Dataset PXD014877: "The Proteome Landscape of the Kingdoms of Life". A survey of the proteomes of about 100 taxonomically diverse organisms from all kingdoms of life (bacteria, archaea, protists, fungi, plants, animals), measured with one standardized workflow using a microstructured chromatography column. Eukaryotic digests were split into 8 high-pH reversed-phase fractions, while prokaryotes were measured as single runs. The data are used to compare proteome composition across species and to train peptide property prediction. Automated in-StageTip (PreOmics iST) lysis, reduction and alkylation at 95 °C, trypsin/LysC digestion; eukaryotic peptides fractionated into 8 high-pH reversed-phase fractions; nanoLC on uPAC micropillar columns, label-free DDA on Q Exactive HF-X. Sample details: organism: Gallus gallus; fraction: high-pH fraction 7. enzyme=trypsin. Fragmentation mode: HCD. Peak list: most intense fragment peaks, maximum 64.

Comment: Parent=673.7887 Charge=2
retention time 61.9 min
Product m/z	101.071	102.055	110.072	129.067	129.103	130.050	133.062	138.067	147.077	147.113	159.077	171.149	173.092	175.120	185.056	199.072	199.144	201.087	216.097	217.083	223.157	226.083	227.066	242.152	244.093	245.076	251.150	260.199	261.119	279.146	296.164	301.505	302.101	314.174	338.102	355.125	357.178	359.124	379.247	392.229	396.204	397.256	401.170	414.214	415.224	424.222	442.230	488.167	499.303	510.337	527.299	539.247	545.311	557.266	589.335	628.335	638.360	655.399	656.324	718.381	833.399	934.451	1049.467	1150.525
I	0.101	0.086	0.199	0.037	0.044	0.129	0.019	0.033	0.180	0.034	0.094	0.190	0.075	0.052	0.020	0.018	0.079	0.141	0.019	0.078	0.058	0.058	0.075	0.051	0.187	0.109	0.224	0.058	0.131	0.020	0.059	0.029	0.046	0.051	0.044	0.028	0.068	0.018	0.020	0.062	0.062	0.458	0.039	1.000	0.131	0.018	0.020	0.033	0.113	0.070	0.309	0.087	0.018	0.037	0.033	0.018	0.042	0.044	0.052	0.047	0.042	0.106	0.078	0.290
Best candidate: EALQDVE(cam)DENQ
Est. probability: 0.50
Lower-ranked matches: EALQDVEDE(cam)NQ 0.20; EALQDVED(cam)ENQ 0.05; other 0.25
The site of the modification is ambiguous.
Peak identities, assuming the first: imm Q at 101.071 | a1 at 102.055 | y1-H2O at 129.067 | y1-NH3 at 130.050 | y1 at 147.077 | a2 at 173.092 | b2 at 201.087 | y2-NH3 at 244.093 | y2 at 261.119 | b3-H2O at 296.164 | b3 at 314.174 | int. LQD at 357.178 | int. DVE(cam) at 401.170 | b4-H2O at 424.222 | b4 at 442.230 | y4-NH3 at 488.167 | b5-H2O at 539.247 | b5 at 557.266 | a6 at 628.335 | b6 at 656.324